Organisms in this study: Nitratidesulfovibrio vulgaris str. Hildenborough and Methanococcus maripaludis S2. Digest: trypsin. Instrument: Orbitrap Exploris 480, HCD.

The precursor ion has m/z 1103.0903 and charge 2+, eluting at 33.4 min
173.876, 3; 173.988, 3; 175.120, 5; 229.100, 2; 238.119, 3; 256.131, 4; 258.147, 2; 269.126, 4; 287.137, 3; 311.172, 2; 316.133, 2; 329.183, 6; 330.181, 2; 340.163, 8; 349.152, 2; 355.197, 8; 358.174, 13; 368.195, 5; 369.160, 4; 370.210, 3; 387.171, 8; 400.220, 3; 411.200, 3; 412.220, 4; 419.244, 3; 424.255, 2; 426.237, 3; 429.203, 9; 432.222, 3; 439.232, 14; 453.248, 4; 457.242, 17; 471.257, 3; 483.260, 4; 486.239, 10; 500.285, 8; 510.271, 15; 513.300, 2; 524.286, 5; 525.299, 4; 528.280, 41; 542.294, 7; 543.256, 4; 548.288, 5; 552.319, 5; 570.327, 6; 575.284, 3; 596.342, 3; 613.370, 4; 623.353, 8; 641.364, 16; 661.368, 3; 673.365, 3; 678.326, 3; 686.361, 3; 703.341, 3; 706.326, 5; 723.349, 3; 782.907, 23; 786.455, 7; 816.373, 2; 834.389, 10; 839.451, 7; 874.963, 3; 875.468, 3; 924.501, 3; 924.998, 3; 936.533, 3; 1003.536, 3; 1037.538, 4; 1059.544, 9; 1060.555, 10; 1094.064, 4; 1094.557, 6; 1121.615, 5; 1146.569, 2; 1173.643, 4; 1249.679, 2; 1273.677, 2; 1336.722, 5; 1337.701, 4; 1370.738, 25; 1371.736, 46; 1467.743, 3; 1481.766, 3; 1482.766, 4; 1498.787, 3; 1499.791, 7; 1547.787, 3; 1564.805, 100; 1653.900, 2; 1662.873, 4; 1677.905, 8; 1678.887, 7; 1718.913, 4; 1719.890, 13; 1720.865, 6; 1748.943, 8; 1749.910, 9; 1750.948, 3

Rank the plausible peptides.
#1 GAASAVAIPMSQGQFKIEMIR	high, 99%

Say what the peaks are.
175.120 -> y1; 258.147 -> int. SAV; 269.126 -> b4-18; 287.137 -> b4; 329.183 -> int. ASAV; 330.181 -> a5; 340.163 -> b5-18; 358.174 -> b5; 419.244 -> y3; 439.232 -> b6-18; 457.242 -> b6; 500.285 -> a7; 510.271 -> b7-18; 528.280 -> b7; 548.288 -> y4; 613.370 -> a8; 623.353 -> b8-18; 641.364 -> b8; 661.368 -> y5; 782.907 -> y13^2+; 839.451 -> y14^2+; 874.963 -> y15^2+; 875.468 -> y15^2+ M+1; 924.501 -> y16^2+; 924.998 -> y16^2+ M+1; 936.533 -> y7; 1003.536 -> y18^2+; 1121.615 -> y9; 1249.679 -> y10; 1336.722 -> y11; 1467.743 -> y12; 1547.787 -> y13-17; 1564.805 -> y13; 1677.905 -> y14; 1748.943 -> y15
Probably co-isolated: MPSAVGYQPTLGTDLGALQER (2+, m/z 1102.56): 229.100 -> b2; 316.133 -> b3; 387.171 -> b4; 432.222 -> y3; 486.239 -> b5; 673.365 -> y6; 706.326 -> b7; 786.455 -> y7; 834.389 -> b8; 1059.544 -> y10; 1273.677 -> y12; 1370.738 -> y13; 1498.787 -> y14